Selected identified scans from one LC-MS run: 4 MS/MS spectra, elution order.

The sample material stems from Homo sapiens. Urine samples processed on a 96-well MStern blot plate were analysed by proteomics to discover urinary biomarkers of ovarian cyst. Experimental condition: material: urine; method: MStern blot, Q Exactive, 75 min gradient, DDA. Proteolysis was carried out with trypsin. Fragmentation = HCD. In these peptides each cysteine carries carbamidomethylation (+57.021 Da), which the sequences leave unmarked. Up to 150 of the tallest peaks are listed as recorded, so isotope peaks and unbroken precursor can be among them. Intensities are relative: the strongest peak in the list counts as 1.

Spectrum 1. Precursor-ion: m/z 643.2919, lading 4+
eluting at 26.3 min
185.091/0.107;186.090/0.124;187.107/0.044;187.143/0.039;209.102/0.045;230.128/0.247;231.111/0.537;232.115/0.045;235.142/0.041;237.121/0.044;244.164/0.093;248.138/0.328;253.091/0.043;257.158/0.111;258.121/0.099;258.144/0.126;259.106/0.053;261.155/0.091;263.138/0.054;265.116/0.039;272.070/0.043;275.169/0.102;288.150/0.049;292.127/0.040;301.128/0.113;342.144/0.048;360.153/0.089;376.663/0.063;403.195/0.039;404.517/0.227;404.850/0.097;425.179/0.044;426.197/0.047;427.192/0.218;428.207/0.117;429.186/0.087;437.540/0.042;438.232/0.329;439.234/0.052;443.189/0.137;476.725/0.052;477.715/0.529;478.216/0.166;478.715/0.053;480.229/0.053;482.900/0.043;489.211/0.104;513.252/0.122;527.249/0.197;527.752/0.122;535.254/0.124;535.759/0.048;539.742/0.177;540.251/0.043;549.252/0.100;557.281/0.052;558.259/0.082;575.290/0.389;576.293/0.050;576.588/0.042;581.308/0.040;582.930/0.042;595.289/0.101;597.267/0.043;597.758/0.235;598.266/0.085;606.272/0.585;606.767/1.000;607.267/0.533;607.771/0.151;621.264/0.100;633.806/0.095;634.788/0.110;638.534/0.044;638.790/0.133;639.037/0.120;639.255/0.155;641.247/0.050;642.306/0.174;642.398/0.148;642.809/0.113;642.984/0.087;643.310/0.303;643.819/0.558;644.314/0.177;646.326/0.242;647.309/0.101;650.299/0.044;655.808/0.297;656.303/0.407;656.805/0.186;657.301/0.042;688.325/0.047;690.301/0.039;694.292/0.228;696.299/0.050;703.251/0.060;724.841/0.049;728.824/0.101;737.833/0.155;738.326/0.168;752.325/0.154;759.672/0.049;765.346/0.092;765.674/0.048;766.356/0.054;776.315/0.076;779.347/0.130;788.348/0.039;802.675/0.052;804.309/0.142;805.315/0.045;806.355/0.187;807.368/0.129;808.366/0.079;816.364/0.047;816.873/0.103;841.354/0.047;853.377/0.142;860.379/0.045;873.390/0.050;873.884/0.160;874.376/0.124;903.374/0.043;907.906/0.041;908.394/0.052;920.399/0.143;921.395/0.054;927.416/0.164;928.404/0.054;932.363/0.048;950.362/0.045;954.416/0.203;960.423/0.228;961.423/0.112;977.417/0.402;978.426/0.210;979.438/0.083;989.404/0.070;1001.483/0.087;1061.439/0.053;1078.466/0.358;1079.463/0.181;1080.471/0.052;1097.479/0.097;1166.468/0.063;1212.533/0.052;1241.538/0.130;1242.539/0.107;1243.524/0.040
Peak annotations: internal AH = 209.102 | internal VY-CO = 235.142 | internal YT-CO = 237.121 | a(2) = 248.138 | internal DH = 253.091 | y(2)-H2O = 257.158 | b(2)-H2O = 258.121 | y(2)-NH3 = 258.144 | b(2)-NH3 = 259.106 | internal VY = 263.138 | internal YT = 265.116 | y(2) = 275.169 | y(4)++ = 288.150 | internal YQ = 292.127 | internal HY = 301.128 | b(3)-NH3 = 360.153 | internal HYQ = 429.186 | y(3) = 438.232 | y(3) M+1 = 439.234 | b(8)-H2O++ = 480.229 | y(8)++ = 489.211 | y(9)++ = 539.742 | b(9)-NH3++ = 549.252 | y(4)-H2O = 557.281 | y(4)-NH3 = 558.259 | y(4) = 575.290 | y(4) M+1 = 576.293 | b(10)-H2O++ = 606.272 | b(10)-NH3++ = 606.767 | b(10)-NH3++ M+1 = 607.267 | b(10)-NH3++ M+2 = 607.771 | y(10)++ = 621.264 | precursor-H2O++++ = 638.534 | precursor-NH3++++ = 638.790 | precursor-NH3++++ M+1 = 639.037 | y(5) = 646.326 | b(11)-H2O++ = 655.808 | b(11)-NH3++ = 656.303 | b(11)-NH3++ M+1 = 656.805 | b(11)-NH3++ M+2 = 657.301 | b(6)-H2O = 688.325 | b(12)-NH3++ = 737.833 | y(19)+++ = 765.346 | y(19)+++ M+1 = 765.674 | b(13)-NH3++ = 788.348 | y(6) = 806.355 | b(14)-H2O++ = 816.364 | b(14)-NH3++ = 816.873 | b(15)-H2O++ = 873.390 | b(15)-NH3++ = 873.884 | y(7)-NH3 = 903.374 | y(7) = 920.399 | y(7) M+1 = 921.395 | y(8) = 977.417 | y(8) M+1 = 978.426 | y(8) M+2 = 979.438 | y(9)-NH3 = 1061.439 | y(9) = 1078.466 | y(9) M+1 = 1079.463 | y(9) M+2 = 1080.471 | b(10)-NH3 = 1212.533 | y(10) = 1241.538 | y(10) M+1 = 1242.539
Hits:
1. QFTTLDRDHDVYTGNCAHYQK at M+1 - 85%

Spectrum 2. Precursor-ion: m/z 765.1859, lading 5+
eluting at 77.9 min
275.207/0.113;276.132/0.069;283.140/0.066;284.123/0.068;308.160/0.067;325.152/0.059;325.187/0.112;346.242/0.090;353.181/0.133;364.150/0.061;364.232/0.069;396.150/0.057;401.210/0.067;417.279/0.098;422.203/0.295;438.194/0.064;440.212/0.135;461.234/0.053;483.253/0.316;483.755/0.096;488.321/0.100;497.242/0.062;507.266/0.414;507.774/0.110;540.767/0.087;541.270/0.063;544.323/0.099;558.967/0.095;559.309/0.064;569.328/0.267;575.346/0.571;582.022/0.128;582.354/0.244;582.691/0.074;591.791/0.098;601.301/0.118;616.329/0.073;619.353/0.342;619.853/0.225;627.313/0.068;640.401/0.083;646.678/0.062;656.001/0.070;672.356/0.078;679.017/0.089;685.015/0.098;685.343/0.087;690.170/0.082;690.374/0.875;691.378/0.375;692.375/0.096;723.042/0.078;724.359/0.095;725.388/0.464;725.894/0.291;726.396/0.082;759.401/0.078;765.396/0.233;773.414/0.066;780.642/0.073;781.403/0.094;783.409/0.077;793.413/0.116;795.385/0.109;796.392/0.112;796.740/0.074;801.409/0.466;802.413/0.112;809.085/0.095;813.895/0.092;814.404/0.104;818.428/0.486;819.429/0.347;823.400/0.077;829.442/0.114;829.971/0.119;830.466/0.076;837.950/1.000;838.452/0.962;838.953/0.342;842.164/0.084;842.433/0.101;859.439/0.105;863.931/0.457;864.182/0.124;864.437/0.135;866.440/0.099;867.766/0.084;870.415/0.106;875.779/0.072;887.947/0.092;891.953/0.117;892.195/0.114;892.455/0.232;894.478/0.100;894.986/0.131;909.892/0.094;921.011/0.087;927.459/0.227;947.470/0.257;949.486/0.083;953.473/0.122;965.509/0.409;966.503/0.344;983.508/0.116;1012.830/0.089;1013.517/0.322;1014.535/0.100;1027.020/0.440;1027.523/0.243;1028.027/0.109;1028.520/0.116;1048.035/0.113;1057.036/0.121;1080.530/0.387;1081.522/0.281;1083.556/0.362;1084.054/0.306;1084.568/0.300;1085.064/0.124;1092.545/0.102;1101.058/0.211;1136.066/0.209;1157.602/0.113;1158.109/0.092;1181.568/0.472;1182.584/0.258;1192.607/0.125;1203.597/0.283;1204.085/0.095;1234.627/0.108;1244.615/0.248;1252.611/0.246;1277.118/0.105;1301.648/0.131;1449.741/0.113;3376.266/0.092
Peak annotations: y(2) = 275.207 | y(3) = 346.242 | b(3)-H2O = 353.181 | internal TDF = 364.150 | y(8)-NH3++ = 401.210 | y(4) = 417.279 | b(4)-H2O = 440.212 | y(9)++ = 483.253 | y(9)++ M+1 = 483.755 | y(5) = 488.321 | y(10)++ = 540.767 | y(10)++ M+1 = 541.270 | y(6) = 575.346 | y(7)-H2O = 672.356 | y(7) = 690.374 | y(7) M+1 = 691.378 | y(7) M+2 = 692.375 | b(12)++ = 724.359 | b(7)-H2O = 781.403 | y(8)-NH3 = 801.409 | y(8)-NH3 M+1 = 802.413 | y(8) = 818.428 | y(8) M+1 = 819.429 | y(9)-H2O = 947.470 | b(16)-H2O++ = 949.486 | y(9) = 965.509 | y(10) = 1080.530 | y(11) = 1181.568 | b(21)-NH3++ = 1203.597 | y(12) = 1252.611 | b(22)-NH3++ = 1277.118
Hits:
1. EQLSLLDRFTEDAKRLYGSEAFATDFQDSAAAKK - 90%

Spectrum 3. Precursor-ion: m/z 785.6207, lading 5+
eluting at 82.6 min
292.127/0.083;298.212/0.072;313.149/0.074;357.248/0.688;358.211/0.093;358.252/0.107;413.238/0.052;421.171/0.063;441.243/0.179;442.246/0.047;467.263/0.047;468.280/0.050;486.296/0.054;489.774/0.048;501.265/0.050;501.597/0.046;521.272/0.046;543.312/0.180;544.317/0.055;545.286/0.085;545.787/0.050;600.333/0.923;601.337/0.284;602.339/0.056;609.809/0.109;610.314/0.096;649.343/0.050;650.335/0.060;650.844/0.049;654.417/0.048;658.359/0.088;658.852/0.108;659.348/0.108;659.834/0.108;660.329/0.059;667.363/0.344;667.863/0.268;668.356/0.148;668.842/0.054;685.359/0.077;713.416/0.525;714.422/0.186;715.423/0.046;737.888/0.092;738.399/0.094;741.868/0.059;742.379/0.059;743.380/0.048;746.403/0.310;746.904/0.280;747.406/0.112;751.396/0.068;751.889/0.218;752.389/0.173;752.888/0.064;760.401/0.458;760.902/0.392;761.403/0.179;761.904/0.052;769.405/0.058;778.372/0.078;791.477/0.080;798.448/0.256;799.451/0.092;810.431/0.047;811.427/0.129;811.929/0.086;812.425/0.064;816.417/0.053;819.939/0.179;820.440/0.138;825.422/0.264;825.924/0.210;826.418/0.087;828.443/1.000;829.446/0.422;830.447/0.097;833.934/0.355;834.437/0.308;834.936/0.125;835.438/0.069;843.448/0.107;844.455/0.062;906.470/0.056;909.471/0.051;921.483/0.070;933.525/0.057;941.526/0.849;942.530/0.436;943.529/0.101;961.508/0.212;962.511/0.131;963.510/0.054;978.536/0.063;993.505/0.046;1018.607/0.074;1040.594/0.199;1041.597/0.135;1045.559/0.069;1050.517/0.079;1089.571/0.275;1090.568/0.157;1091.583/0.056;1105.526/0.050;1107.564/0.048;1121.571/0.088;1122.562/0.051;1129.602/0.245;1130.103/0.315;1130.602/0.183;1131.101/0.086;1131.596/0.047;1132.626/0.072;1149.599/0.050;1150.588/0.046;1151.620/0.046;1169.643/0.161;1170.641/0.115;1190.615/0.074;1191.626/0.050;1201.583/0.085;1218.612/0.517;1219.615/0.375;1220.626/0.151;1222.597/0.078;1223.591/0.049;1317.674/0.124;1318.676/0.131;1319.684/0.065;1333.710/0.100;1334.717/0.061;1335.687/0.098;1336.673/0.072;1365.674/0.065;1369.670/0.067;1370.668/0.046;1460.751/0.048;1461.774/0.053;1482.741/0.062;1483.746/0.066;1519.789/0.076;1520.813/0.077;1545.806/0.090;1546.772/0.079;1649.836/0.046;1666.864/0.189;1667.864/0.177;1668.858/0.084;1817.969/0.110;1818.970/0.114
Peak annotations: internal YQ = 292.127 | b(3) = 298.212 | internal PAGS = 313.149 | y(3) = 357.248 | internal PFI = 358.211 | y(3) M+1 = 358.252 | b(4) = 413.238 | internal YQE = 421.171 | internal PAGSK = 441.243 | internal PAGSK M+1 = 442.246 | y(4)-H2O = 468.280 | y(4) = 486.296 | internal PFIY = 521.272 | y(5) = 543.312 | y(5) M+1 = 544.317 | y(6) = 600.333 | y(6) M+1 = 601.337 | y(6) M+2 = 602.339 | b(6) = 654.417 | b(12)-H2O++ = 658.359 | b(12)-NH3++ = 658.852 | b(12)-NH3++ M+1 = 659.348 | b(12)++ = 667.363 | b(12)++ M+1 = 667.863 | y(7) = 713.416 | y(7) M+1 = 714.422 | y(7) M+2 = 715.423 | b(13)-H2O++ = 751.396 | b(13)-NH3++ = 751.889 | b(13)-NH3++ M+1 = 752.389 | b(13)-NH3++ M+2 = 752.888 | b(13)++ = 760.401 | b(13)++ M+1 = 760.902 | b(13)++ M+2 = 761.403 | b(13)++ M+3 = 761.904 | internal PFIYQE = 778.372 | b(7) = 791.477 | y(8)-H2O = 810.431 | b(14)-NH3++ = 825.422 | b(14)-NH3++ M+1 = 825.924 | b(14)-NH3++ M+2 = 826.418 | y(8) = 828.443 | y(8) M+1 = 829.446 | y(8) M+2 = 830.447 | b(14)++ = 833.934 | b(14)++ M+1 = 834.437 | b(14)++ M+2 = 834.936 | b(14)++ M+3 = 835.438 | y(9) = 941.526 | y(9) M+1 = 942.530 | y(9) M+2 = 943.529 | b(9) = 1018.607 | y(10) = 1040.594 | y(10) M+1 = 1041.597 | y(19)++ = 1045.559 | y(21)++ = 1129.602 | y(21)++ M+1 = 1130.103 | y(21)++ M+2 = 1130.602 | y(21)++ M+3 = 1131.101 | y(11)-H2O = 1151.620 | y(11) = 1169.643 | y(11) M+1 = 1170.641 | b(12) = 1333.710 | b(12) M+1 = 1334.717 | y(13) = 1460.751 | b(26)-NH3++ = 1483.746 | b(13) = 1519.789 | b(14)-NH3 = 1649.836 | b(14) = 1666.864 | b(14) M+1 = 1667.864 | b(14) M+2 = 1668.858 | y(16) = 1817.969 | y(16) M+1 = 1818.970
Hits:
1. AILDKLHNLNSNWFPAGSKPFIYQEVIDLGGEPIK - 99%

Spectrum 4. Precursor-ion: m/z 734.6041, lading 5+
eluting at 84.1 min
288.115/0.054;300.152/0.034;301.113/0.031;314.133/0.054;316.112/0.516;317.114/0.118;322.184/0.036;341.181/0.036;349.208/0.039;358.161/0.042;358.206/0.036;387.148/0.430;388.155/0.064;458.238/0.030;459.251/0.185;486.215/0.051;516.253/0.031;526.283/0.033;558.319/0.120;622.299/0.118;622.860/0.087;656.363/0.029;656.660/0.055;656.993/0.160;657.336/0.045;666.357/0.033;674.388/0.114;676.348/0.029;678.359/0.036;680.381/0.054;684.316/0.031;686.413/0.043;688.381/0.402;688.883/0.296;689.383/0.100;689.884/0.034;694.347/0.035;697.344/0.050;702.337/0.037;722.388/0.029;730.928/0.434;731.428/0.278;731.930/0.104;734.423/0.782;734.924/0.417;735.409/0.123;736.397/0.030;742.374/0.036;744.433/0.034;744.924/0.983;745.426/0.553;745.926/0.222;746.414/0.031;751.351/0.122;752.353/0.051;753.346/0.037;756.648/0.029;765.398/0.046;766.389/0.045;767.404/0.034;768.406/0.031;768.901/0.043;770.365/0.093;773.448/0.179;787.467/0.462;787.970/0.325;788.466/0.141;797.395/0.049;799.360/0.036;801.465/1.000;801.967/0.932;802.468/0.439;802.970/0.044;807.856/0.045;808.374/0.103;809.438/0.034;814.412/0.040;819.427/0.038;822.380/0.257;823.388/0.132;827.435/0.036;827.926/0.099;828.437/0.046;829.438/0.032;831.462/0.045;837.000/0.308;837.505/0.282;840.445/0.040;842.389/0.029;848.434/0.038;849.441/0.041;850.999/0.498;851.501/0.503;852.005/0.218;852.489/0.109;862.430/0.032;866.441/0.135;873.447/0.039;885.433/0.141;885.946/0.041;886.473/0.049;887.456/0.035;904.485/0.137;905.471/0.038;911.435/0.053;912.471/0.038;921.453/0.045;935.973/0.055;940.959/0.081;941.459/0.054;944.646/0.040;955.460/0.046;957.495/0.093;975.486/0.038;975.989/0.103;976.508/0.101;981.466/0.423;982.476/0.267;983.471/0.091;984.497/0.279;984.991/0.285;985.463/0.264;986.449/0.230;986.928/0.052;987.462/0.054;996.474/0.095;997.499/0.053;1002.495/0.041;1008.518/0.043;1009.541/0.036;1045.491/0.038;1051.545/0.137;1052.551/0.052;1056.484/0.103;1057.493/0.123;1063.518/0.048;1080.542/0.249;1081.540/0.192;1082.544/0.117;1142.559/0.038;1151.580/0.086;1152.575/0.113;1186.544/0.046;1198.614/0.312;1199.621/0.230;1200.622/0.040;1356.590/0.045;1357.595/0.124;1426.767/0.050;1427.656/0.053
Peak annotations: internal PTD = 314.133 | y(3)-NH3 = 341.181 | y(3) = 358.206 | y(4) = 459.251 | y(9)++ = 526.283 | y(5) = 558.319 | b(10)++ = 622.860 | y(11)++ = 656.363 | y(17)+++ = 656.660 | y(17)+++ M+1 = 656.993 | y(6) = 686.413 | b(11)++ = 688.381 | b(11)++ M+1 = 688.883 | b(11)++ M+2 = 689.383 | b(11)++ M+3 = 689.884 | b(12)++ = 744.924 | b(12)++ M+1 = 745.426 | b(12)++ M+2 = 745.926 | y(13)-NH3++ = 768.901 | y(7) = 773.448 | b(13)++ = 801.465 | b(13)++ M+1 = 801.967 | b(13)++ M+2 = 802.468 | b(13)++ M+3 = 802.970 | y(14)++ = 827.926 | b(14)++ = 850.999 | b(14)++ M+1 = 851.501 | b(14)++ M+2 = 852.005 | y(15)++ = 885.433 | y(8)-H2O = 886.473 | y(8)-NH3 = 887.456 | y(8) = 904.485 | y(16)++ = 935.973 | y(17)-H2O++ = 975.486 | y(17)-NH3++ = 975.989 | y(17)++ = 984.497 | y(17)++ M+1 = 984.991 | y(9) = 1051.545 | y(9) M+1 = 1052.551 | y(10) = 1198.614 | y(10) M+1 = 1199.621 | y(10) M+2 = 1200.622
Hits:
1. TIVRFNRPFLMIIVPTDTQNIFFMSKVTNPK at M+1 - 90%